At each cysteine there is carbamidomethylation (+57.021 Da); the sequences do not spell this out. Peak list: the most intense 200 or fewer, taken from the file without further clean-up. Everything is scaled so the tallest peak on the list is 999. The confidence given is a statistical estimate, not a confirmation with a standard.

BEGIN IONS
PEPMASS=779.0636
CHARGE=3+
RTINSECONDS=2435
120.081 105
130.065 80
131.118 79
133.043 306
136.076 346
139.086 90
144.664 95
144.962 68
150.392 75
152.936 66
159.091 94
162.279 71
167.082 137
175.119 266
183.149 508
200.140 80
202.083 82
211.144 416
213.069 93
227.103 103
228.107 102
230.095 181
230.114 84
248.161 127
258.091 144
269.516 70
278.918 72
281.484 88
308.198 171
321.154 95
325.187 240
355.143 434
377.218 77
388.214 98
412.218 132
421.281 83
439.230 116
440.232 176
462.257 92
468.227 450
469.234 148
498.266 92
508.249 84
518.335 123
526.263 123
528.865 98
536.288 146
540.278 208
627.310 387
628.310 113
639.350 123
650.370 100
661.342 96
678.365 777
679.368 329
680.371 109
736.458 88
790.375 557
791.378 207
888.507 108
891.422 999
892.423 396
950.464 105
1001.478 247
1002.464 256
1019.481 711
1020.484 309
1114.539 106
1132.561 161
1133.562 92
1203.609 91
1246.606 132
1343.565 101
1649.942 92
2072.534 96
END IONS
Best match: CPPLPLPLNSNLQTYSTTYR
Confidence: 0.99
Runners-up: n/a
Theoretical neutral mass: 2334.1678 Da
Mass error: +0.5 ppm
Matched intensity: 76%
Bonds covered: 14 of 19
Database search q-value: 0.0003
Precursor neutral mass: 2334.169 Da
Fragment ions:
175.12	y1
439.23	y3
540.28	y4
627.31	y5
790.38	y6
891.42	y7
1019.48	y8
1132.56	y9
1246.61	y10
258.09	b2
355.14	b3
468.23	b4
678.37	b6
888.51	b8
1203.61	b11
321.15	y2-17
1001.48	y8-18
133.04	a1
230.10	a2
440.23	a4
650.37	a6
183.15	internal-PL-28
202.08	internal-NS
211.14	internal-PL
230.11	internal-QT
308.20	internal-PPL
325.19	internal-PLN
412.22	internal-PLNS
421.28	internal-PLPL
518.34	internal-PPLPL
526.26	internal-PLNSN
639.35	internal-PLNSNL
136.08	imm(Y)
469.23	b4 13C
628.31	y5 13C
679.37	b6 13C
680.37	b6 13C2
791.38	y6 13C
892.42	y7 13C
1020.48	y8 13C
1133.56	y9 13C

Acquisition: Protease used: trypsin. The instrument used was Q Exactive.